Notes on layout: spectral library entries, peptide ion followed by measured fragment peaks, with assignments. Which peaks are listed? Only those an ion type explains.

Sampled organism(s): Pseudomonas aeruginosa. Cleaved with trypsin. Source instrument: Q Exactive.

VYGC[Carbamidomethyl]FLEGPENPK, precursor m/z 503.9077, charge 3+
120.081=100(Imm-F)  127.087=17(int GP-CO)  129.103=17(y1-H2O+)  133.043=17(Imm-C(cam))  136.076=55(Imm-Y)
147.113=13(y1+)  155.082=11(int GP)  218.060=21(int GC[Carbamidomethyl])  226.155=16(y2-H2O+)  227.103=20(int PE)
235.144=35(a2+)  244.166=59(y2+)  263.139=23(b2+)  320.161=13(b3+)  341.146=24(int PEN)
341.182=16(y3-NH3+)  358.209=30(y3+)  365.128=18(int GC[Carbamidomethyl]F)  381.122=23(int YGC[Carbamidomethyl])  398.168=15(int GPEN)
469.240=10(y4-H2O+)  480.192=18(b4+)  487.252=18(y4+)  528.191=11(int YGC[Carbamidomethyl]F)  584.305=84(y5+)
599.266=27(a5+)  627.261=18(b5+)  641.326=95(y6+)  752.358=26(y7-H2O+)  770.369=53(y7+)
Posterior probability: 0.99